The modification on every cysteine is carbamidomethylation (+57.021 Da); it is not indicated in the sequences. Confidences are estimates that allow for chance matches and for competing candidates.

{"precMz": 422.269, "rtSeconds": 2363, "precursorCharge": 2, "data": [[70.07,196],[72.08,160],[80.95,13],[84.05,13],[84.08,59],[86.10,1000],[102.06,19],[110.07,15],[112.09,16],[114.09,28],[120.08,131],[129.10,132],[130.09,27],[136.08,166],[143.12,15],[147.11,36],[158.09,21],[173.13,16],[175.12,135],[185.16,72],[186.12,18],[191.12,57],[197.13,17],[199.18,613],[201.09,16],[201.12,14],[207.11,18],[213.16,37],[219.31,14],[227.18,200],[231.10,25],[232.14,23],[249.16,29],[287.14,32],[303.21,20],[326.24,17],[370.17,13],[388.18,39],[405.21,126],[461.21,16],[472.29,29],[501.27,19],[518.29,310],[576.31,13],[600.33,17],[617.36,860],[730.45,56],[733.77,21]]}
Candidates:
1) LIVLTER (50%)
2) LLVLTER (50%)
Peak annotations for the leading candidate: Imm-L/I (86.10), y(5) (617.36), a(2) (199.18), y(4) (518.29), b(2) (227.18), Imm-V (72.08), y(1) (175.12), y(3) (405.21), internal IV-CO (185.16), y(6) (730.45), y(3)-NH3 (388.18), internal IV (213.16), y(2)-NH3 (287.14), internal TE (231.10), y(1)-NH3 (158.09), y(4)-NH3 (501.27), Imm-E (102.06), b(3) (326.24), y(5)-NH3 (600.33), Imm-R-NH3 (112.09), Imm-E-H2O (84.05)

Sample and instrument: Organism of origin: Schistosoma mansoni. Experimental condition: material: esophageal fragment; time: adult, 45 days after mouse infection. Protein cleavage by trypsin.